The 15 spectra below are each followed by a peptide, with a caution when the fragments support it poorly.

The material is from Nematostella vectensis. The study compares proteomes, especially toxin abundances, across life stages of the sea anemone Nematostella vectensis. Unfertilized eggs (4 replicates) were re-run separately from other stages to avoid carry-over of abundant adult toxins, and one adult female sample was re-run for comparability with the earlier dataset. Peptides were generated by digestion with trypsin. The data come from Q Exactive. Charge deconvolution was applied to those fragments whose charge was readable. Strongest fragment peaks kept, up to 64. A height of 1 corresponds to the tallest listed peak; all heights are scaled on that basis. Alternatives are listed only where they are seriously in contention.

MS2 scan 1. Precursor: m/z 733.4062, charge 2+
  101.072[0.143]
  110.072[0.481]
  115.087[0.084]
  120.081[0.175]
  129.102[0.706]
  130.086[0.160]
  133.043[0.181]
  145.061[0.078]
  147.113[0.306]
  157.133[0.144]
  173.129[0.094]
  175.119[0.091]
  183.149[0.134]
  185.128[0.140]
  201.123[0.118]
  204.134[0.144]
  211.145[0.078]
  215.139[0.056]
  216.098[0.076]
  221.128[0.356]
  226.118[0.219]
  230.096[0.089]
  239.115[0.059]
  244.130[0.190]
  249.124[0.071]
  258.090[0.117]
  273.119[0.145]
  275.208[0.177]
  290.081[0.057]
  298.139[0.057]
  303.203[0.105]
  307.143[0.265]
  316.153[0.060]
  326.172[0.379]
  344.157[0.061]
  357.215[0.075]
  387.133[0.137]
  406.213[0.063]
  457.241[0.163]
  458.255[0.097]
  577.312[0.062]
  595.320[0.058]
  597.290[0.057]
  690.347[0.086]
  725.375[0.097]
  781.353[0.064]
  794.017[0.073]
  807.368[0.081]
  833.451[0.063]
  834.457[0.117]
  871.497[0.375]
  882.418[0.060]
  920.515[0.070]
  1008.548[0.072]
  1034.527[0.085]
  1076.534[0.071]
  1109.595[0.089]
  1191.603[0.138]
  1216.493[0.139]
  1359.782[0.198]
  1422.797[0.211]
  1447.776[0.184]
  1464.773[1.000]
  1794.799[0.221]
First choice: unknown

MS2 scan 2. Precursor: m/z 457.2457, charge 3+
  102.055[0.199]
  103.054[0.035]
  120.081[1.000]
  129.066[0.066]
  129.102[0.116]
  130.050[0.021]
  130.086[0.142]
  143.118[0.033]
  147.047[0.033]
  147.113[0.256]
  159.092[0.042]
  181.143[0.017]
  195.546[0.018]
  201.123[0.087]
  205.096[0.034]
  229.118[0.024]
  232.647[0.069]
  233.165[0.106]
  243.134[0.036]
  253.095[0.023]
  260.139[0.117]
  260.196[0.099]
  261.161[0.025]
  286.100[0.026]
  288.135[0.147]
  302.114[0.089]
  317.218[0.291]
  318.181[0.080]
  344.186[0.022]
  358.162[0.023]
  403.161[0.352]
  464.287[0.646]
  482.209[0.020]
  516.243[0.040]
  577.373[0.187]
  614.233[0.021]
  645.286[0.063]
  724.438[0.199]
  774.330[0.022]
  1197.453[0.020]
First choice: no confident match

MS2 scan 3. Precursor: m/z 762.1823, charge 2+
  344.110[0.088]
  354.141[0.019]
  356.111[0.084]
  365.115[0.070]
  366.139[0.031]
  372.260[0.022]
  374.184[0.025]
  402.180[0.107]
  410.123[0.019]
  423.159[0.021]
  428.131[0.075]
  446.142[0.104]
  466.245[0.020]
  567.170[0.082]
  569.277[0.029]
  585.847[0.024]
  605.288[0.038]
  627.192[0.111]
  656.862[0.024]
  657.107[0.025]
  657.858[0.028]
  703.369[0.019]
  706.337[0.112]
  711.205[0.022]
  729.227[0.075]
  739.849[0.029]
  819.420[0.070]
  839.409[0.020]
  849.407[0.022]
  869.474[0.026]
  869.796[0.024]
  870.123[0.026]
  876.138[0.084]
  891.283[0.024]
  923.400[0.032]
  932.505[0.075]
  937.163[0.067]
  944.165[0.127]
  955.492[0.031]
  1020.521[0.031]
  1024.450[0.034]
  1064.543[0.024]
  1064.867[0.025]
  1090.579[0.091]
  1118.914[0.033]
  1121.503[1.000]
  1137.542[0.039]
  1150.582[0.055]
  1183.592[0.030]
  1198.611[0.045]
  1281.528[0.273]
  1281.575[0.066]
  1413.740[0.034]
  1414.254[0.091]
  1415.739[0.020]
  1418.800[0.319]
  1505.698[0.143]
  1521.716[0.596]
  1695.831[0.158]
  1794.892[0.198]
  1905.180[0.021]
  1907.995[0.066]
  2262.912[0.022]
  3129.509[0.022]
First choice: unidentified

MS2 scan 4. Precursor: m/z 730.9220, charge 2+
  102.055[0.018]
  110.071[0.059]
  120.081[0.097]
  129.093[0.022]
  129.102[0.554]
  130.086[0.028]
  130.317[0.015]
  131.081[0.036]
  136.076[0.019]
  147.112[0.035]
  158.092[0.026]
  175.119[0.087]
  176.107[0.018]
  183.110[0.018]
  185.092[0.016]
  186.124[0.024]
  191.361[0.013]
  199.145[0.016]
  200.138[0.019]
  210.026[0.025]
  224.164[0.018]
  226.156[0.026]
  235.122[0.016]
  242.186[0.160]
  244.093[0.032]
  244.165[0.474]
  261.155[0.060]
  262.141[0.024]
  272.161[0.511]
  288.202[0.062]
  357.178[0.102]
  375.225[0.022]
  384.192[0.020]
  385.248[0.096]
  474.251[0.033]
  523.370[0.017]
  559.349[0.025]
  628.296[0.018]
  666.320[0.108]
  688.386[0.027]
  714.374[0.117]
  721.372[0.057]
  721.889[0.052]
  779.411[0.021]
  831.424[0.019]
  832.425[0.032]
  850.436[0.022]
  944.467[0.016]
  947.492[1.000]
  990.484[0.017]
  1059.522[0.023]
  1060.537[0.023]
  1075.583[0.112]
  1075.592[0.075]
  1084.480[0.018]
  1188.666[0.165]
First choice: no peptide assigned

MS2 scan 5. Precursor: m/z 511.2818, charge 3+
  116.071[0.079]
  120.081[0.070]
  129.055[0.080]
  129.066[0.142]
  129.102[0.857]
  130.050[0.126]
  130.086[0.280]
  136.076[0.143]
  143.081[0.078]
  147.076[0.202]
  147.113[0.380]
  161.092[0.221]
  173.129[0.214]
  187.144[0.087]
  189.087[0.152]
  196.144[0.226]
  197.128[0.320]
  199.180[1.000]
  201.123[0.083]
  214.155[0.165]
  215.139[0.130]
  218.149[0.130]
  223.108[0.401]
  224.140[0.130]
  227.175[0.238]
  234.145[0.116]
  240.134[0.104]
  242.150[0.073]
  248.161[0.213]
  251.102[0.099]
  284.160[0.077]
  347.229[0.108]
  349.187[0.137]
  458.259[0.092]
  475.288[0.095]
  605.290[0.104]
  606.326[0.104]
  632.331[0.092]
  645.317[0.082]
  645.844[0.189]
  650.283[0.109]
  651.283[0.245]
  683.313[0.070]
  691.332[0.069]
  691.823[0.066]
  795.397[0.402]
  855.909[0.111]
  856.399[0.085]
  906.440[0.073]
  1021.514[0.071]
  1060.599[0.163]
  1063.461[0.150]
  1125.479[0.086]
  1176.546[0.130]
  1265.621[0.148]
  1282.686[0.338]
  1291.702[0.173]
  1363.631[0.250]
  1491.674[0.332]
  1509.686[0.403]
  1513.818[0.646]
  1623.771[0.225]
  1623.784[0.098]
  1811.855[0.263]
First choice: not identified

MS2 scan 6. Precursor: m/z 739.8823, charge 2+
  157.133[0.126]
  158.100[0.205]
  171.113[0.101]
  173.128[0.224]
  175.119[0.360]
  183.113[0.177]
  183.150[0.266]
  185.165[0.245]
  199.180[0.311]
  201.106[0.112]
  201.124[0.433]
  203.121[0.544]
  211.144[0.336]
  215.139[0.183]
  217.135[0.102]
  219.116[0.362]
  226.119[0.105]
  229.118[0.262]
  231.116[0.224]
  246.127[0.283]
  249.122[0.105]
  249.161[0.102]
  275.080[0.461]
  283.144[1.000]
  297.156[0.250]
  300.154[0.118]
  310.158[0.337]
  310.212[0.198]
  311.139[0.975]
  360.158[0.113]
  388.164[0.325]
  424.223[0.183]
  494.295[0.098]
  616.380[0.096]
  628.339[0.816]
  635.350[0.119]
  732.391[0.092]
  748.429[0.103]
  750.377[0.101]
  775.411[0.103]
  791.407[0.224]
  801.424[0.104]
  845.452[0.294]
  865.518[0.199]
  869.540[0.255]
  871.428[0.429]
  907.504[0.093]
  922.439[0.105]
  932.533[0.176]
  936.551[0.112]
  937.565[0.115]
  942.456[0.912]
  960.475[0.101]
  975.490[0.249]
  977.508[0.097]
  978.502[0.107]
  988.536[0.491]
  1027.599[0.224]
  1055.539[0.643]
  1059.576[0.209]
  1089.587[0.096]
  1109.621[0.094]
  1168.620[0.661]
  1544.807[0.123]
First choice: FYLLADFDAYLK
ID confidence: 90%
Lower-ranked matches: none close
PTMs: none
Backbone bonds with an ion: 4 of 11
Fragment ions: 283.144 a2, 300.154 internal LAD, 311.139 b2, 424.223 b3, 494.295 y4, 942.456 y8, 1055.539 y9, 1168.620 y10

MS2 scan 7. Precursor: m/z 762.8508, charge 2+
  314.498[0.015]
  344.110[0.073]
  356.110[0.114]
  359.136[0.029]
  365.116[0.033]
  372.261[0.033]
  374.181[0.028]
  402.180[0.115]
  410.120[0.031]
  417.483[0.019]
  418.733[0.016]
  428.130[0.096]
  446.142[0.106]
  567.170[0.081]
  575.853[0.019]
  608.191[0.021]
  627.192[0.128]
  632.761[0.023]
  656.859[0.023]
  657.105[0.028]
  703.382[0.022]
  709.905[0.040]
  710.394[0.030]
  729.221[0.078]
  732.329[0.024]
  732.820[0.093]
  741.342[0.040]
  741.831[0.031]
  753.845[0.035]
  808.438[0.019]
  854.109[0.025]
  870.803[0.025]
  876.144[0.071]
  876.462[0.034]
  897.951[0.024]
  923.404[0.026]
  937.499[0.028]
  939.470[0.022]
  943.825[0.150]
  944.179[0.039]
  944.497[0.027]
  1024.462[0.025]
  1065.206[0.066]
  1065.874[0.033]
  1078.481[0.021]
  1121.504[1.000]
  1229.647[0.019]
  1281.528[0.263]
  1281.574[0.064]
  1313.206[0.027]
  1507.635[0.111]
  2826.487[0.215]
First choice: none found

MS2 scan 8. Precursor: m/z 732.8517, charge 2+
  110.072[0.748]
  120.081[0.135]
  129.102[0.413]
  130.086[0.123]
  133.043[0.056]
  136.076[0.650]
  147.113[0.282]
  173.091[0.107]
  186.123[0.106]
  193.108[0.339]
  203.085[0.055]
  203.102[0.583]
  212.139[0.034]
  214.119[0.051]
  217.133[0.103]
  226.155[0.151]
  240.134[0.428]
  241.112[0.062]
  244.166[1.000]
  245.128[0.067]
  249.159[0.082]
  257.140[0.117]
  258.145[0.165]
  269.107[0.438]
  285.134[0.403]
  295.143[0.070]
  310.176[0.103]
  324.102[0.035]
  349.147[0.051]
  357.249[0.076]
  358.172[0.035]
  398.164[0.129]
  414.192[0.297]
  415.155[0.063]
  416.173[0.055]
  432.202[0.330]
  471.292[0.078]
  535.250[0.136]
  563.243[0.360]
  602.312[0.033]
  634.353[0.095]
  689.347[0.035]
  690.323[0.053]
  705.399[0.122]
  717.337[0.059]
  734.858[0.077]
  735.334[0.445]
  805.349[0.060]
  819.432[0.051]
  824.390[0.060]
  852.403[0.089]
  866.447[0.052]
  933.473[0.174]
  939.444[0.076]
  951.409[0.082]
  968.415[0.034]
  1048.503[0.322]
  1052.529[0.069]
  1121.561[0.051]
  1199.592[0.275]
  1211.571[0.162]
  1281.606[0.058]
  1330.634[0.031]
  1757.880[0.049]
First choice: unidentified

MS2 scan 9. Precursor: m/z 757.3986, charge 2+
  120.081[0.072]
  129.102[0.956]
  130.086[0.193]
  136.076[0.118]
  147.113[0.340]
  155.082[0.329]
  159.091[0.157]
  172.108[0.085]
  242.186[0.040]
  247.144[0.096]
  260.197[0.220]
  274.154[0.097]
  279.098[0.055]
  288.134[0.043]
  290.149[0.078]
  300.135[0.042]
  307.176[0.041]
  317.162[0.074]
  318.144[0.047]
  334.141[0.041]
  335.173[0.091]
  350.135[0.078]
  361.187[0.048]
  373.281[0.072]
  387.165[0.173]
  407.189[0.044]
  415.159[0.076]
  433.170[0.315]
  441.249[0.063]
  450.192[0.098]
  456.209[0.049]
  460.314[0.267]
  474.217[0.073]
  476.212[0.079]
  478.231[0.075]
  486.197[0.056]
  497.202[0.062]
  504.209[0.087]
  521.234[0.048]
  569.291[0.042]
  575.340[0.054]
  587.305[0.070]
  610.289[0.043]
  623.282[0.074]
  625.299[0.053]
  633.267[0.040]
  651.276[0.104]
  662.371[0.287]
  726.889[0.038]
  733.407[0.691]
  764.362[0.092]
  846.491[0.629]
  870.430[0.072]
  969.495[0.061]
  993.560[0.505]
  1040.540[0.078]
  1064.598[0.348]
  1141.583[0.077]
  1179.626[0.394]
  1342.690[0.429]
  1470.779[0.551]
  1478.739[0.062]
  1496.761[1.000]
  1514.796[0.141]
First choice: none found

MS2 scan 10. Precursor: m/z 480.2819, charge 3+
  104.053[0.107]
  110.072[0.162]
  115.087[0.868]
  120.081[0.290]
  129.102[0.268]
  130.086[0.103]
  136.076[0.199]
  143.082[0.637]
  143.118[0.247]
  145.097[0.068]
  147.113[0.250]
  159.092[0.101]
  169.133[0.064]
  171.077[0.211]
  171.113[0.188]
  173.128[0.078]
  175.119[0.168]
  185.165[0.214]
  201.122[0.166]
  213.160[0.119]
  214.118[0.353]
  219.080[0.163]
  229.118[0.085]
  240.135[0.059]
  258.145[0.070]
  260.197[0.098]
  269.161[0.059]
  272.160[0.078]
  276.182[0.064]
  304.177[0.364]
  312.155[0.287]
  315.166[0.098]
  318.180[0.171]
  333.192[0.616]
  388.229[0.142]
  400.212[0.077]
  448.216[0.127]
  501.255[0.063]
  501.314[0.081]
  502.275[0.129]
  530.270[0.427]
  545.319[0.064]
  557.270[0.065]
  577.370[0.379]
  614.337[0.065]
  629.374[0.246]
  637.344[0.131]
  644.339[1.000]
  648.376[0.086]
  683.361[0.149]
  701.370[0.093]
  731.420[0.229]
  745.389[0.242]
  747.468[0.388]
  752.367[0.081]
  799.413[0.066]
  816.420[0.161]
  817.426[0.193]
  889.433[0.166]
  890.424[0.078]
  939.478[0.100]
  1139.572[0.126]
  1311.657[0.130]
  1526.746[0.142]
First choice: EKYATVGIGFLIK
ID confidence: 90%
Lower-ranked matches: none close
PTMs: none
Backbone bonds with an ion: 4 of 12
Fragment ions: 120.081 immonium F, 129.102 y1-H2O, 130.086 y1-NH3, 136.076 immonium Y, 147.113 y1, 240.135 b2-H2O, 258.145 b2, 260.197 y2, 577.370 y5

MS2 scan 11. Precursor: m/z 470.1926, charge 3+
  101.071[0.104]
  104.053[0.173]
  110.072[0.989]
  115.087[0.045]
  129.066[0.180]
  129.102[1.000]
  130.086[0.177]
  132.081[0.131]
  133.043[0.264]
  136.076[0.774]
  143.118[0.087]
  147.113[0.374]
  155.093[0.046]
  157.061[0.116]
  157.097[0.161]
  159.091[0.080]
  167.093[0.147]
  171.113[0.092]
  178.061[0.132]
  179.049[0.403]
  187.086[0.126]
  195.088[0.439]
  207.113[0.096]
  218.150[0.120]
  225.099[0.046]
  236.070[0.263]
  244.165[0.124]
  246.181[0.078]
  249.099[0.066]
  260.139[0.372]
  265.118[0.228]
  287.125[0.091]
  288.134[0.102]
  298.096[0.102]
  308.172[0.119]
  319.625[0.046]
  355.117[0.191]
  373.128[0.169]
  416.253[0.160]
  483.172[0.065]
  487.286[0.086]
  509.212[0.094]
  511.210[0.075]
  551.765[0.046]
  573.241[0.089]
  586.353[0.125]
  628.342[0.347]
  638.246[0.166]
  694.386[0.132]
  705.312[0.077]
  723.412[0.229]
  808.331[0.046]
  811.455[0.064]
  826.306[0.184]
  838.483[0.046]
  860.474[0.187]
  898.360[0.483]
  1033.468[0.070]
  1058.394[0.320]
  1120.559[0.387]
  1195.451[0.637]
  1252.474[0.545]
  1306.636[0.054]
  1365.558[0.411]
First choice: unidentified

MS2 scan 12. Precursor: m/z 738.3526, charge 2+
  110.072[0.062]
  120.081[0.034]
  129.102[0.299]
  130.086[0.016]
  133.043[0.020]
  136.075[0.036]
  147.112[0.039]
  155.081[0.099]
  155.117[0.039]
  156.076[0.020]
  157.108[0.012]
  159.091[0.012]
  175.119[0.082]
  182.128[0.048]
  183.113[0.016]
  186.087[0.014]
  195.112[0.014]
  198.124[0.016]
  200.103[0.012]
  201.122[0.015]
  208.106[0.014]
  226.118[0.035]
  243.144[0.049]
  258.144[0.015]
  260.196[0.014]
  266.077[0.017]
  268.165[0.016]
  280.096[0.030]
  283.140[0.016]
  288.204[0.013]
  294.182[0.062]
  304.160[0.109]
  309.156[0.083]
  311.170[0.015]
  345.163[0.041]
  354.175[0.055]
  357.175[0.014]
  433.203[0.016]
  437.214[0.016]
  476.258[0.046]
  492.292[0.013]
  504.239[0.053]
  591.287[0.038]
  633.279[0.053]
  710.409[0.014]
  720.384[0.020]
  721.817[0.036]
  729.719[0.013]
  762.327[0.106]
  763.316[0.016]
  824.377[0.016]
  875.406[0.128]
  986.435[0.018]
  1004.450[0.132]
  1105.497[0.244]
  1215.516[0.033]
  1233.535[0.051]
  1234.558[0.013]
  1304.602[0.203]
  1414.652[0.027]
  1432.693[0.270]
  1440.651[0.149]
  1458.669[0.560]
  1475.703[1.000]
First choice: unidentified

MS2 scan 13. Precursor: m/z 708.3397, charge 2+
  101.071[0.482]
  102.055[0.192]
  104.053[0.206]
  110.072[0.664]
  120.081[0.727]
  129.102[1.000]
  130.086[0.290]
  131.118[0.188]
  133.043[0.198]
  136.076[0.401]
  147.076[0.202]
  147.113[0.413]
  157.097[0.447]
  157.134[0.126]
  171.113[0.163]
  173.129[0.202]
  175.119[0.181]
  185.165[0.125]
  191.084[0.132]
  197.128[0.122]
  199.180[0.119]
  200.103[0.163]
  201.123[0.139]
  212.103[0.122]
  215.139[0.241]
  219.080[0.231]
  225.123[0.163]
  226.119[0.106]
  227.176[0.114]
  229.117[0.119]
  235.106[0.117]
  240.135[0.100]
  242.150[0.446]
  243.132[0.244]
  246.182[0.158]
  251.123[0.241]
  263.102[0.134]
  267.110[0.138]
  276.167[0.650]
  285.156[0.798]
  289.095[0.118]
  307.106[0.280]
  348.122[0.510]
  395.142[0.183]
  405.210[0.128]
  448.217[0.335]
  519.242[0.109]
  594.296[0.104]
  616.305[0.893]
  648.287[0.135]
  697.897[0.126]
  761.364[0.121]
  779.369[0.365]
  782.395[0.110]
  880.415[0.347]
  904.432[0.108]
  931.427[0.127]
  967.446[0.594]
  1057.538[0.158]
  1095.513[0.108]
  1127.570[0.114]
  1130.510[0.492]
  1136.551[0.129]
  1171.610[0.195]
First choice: no peptide assigned

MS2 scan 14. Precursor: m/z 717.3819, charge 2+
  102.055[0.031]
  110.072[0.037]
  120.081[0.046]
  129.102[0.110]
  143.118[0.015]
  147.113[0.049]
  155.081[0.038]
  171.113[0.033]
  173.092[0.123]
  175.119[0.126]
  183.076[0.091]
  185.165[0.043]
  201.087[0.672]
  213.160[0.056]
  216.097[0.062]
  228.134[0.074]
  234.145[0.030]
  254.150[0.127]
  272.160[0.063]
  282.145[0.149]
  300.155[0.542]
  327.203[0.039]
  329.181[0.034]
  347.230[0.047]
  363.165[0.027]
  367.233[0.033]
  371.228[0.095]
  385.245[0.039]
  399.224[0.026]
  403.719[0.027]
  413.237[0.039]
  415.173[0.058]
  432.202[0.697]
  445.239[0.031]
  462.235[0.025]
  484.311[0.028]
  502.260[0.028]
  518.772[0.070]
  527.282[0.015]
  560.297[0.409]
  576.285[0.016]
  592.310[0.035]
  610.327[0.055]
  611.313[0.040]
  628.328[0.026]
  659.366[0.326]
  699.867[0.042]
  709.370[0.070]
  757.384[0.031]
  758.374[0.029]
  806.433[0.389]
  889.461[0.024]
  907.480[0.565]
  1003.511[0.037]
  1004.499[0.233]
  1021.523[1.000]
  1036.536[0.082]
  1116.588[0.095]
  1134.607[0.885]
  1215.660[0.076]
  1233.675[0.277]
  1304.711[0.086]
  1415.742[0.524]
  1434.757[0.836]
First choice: not identified

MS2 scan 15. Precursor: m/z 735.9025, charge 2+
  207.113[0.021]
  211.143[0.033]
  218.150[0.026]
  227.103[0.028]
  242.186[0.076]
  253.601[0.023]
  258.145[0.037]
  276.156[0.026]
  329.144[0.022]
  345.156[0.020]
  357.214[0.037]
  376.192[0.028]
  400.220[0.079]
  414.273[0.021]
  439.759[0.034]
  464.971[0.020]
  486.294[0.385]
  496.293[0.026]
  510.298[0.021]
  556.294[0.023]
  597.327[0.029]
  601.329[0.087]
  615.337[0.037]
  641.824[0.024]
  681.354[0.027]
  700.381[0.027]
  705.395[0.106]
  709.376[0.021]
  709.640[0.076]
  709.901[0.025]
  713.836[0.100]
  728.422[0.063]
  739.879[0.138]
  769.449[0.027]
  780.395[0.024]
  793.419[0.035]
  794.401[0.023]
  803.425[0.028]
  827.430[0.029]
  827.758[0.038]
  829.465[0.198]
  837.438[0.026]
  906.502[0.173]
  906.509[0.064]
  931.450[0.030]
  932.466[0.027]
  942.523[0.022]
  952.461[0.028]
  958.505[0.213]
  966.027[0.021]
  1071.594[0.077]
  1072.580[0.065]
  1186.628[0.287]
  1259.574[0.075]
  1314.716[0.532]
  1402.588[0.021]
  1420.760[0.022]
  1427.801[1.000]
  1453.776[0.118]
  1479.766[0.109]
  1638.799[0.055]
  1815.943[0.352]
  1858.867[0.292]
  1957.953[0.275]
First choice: unassigned